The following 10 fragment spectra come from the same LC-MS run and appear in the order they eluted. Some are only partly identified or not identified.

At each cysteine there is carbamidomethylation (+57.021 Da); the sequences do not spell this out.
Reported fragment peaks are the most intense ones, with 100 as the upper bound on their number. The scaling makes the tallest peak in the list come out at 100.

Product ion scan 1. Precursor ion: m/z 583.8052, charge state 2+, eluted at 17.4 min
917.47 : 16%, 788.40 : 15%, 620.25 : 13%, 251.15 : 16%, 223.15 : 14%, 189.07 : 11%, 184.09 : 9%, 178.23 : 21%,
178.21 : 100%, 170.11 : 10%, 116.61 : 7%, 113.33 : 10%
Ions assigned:
788.40  y6
251.15  b2
223.15  a2
Likeliest peptide: HLQGGEK[+114.0429]QR 80% / something unlisted 20%

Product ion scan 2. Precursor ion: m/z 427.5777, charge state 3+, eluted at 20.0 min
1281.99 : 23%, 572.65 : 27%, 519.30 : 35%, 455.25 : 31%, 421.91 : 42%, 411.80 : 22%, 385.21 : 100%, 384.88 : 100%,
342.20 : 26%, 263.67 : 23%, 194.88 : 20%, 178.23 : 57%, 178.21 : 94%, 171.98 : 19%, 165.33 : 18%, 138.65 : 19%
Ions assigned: none
Likeliest peptide: unassigned

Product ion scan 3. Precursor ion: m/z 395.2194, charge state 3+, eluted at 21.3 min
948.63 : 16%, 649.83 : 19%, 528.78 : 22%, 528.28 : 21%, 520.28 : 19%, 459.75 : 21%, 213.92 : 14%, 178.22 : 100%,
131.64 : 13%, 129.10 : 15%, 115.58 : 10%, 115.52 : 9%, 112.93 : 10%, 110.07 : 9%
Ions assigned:
520.28  y4
459.75  y7 2+
528.28  y8 2+
110.07  imm. H
528.78  y8 2+ M+1
Likeliest peptide: KHNQRPTFR 90%

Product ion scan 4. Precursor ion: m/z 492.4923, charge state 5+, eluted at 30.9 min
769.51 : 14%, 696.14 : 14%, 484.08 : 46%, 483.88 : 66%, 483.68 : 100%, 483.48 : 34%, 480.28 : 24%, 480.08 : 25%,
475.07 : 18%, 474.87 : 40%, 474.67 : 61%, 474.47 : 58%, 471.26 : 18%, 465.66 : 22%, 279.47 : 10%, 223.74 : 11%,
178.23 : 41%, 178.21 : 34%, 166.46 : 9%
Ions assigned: none
Likeliest peptide: not identified

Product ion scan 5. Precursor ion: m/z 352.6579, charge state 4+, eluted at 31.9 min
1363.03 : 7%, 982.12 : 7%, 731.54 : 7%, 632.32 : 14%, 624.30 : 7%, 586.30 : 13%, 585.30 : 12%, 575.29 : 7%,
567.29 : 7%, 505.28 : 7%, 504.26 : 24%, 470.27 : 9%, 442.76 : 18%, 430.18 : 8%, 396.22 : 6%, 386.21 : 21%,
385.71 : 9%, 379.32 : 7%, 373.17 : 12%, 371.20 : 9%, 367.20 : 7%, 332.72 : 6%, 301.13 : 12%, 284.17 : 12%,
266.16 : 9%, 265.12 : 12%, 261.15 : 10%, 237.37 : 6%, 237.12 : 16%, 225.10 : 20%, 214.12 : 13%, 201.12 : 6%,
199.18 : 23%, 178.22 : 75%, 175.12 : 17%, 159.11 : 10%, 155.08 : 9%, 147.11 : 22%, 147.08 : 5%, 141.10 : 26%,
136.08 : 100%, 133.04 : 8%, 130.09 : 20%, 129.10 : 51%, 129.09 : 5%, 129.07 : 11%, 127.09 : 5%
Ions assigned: none
Likeliest peptide: unidentified

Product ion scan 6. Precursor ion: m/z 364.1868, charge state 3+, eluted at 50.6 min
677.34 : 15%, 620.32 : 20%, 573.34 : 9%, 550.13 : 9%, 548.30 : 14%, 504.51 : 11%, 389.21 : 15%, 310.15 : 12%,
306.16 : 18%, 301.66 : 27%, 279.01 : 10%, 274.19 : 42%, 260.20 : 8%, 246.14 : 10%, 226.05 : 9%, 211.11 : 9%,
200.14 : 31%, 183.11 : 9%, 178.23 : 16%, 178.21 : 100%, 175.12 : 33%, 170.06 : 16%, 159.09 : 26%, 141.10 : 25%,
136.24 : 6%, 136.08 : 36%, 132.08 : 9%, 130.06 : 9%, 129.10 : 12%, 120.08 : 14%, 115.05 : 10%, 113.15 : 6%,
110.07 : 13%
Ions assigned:
175.12  y1
306.16  y2
548.30  y3
677.34  y4
211.11  b2-NH3
200.14  a2
159.09  imm. W
Likeliest peptide: NLWEK[+114.0429]MR 85% / something unlisted 15%

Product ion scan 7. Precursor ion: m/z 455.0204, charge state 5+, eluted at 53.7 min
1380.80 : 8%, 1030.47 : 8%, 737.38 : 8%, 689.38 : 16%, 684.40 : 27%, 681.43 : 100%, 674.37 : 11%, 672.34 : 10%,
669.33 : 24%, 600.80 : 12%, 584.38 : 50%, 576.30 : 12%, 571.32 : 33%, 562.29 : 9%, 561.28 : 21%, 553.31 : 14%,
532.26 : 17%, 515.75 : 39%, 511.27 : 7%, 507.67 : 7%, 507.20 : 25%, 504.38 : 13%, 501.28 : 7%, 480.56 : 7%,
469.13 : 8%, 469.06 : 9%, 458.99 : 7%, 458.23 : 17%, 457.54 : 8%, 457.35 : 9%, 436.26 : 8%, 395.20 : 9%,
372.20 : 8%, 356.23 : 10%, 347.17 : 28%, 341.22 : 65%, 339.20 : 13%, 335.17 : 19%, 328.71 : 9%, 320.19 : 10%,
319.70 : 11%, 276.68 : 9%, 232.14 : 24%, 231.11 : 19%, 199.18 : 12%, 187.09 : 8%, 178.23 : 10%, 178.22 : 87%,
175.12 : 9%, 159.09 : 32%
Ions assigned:
175.12  y1
232.14  y2
347.17  y3
669.33  y7
335.17  y7 2+
600.80  y12-H2O 2+
Likeliest peptide: CLTGSEELYTIHPTPPAGDGR 60% / something unlisted 40%

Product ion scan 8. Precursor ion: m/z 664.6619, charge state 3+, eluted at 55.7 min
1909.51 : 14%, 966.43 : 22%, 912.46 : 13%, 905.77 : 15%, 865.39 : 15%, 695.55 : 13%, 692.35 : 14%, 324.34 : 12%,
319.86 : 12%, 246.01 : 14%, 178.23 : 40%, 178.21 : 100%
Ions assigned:
865.39  y7
966.43  y8
Likeliest peptide: LDELEK[+114.0429]AITTQNCNTK 60% / something unlisted 40%

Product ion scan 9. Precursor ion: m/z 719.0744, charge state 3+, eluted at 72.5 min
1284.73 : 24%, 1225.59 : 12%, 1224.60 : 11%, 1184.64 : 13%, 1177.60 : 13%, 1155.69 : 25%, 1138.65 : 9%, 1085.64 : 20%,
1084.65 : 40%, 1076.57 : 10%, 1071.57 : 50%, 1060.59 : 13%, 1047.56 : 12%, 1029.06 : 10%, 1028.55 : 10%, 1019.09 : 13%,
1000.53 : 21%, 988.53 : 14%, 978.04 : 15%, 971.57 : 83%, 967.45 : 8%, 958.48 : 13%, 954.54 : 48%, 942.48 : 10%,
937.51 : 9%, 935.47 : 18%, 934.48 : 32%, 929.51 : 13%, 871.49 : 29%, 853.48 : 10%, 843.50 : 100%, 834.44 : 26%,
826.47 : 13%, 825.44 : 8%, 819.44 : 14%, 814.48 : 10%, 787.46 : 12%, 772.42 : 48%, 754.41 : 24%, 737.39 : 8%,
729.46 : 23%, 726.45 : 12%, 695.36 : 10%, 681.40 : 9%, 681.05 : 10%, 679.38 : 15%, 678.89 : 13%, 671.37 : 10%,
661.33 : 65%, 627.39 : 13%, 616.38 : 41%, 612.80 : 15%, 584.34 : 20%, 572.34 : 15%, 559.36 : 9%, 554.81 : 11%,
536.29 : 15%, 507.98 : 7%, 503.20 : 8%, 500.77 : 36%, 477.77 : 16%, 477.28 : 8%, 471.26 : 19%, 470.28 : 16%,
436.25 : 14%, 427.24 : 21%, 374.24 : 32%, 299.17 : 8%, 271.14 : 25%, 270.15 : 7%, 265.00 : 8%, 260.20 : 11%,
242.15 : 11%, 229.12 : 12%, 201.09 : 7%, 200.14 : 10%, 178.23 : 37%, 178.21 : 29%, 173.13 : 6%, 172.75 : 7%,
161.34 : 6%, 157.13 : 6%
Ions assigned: none
Likeliest peptide: no reliable match

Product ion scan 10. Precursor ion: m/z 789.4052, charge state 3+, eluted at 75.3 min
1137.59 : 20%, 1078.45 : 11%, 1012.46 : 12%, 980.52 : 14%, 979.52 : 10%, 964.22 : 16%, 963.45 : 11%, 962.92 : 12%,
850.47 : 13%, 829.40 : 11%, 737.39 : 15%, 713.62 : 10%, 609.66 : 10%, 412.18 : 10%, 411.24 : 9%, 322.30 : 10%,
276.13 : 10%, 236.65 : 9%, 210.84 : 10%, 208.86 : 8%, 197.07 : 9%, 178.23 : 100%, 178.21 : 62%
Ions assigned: none
Likeliest peptide: not identified

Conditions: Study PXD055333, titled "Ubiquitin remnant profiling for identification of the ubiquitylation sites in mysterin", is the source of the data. The material is from Homo sapiens. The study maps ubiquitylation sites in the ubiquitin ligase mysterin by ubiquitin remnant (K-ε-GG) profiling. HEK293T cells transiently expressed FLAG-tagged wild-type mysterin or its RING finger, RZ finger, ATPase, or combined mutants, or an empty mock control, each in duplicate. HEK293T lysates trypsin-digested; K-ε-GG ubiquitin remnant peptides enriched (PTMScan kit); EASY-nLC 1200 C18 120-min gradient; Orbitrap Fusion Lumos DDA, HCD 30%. Conditions of this sample: strain: HEK293T; material: cells; genotype: mysterin RING finger mutant (H4014N) overexpression; extract: K-ε-GG ubiquitin remnant peptide enrichment. The sample was digested using trypsin. The measurements used Orbitrap Fusion Lumos as the mass spectrometer and HCD for fragmentation.